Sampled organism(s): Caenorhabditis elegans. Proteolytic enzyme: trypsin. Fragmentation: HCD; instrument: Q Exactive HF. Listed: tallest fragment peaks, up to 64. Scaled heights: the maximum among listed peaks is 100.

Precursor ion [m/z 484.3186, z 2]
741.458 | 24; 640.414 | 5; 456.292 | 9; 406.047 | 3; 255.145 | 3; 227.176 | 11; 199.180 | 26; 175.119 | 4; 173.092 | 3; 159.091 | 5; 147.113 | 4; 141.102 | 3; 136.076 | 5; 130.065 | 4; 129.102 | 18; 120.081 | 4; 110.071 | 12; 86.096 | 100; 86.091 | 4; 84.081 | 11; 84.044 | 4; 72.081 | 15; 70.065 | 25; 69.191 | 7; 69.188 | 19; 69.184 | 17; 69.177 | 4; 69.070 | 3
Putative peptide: ILTALLAPR (0.95)
Modifications: none
Chemical formula: C45H82N12O11
Calculated monoisotopic mass: 966.6226 Da
Error: +0.0 ppm
Share of listed intensity explained: 60%
Bonds covered: 4 of 8
Taxon: Caenorhabditis elegans
Precursor neutral mass: 966.623 Da
Order not fixed by the main ion series: A4-L5, L6-P8
Marked peaks: immonium P 70.065, immonium L/I 86.096, int TA 173.092, y(1) 175.119, a(2) 199.180, b(2) 227.176, y(2)-NH3 255.145, y(4) 456.292, y(6) 640.414, y(7) 741.458